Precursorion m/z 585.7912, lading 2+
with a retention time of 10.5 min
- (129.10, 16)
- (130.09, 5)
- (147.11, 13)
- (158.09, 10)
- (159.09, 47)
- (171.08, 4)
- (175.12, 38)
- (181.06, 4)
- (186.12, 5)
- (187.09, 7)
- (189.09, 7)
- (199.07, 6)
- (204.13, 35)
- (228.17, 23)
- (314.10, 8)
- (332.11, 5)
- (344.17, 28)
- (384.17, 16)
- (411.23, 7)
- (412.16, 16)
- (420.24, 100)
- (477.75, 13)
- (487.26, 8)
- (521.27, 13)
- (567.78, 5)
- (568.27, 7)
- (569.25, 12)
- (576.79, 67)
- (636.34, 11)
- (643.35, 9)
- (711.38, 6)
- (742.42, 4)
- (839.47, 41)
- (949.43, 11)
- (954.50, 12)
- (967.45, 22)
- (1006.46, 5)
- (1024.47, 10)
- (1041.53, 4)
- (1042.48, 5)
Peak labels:
y1+ +K	147.11
y2+ +G	204.13
y5+ +GPE	487.26
y6+ +R	643.35
y7+ +V	742.42
y8+ +P	839.47
y8++	420.24
y9+ +D	954.50
y9++	477.75
y10+ +S	1041.53
y10++	521.27
b3+ +ESD	332.11
b9+	967.45
b10+ +G	1024.47
y1-H2O+	129.10
y1-NH3+	130.09
y2-H2O+	186.12
y8-H2O++	411.23
b2-H2O+	199.07
b3-H2O+	314.10
b9-H2O+	949.43
b10-H2O+	1006.46
a2+	189.09
p-H2O++	576.79
int. PVRGPE	636.34
Peptide call: ESDPVRGPEGK (near certain, 99%)
Modifications: none
Elemental formula: C48H79N15O19
Bonds covered: 8 of 10
From protein: Serine peptidase inhibitor Kazal type 5 (SPINK5, F6W1Z1)
Location: 727-737
Organism: Equus caballus

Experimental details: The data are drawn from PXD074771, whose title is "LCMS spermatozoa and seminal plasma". The sample comes from Equus caballus. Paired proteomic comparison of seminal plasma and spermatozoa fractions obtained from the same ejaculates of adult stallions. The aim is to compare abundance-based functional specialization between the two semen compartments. Experimental condition: material: seminal plasma. The enzyme used for digestion was trypsin. Run on Q Exactive HF, fragmented with HCD.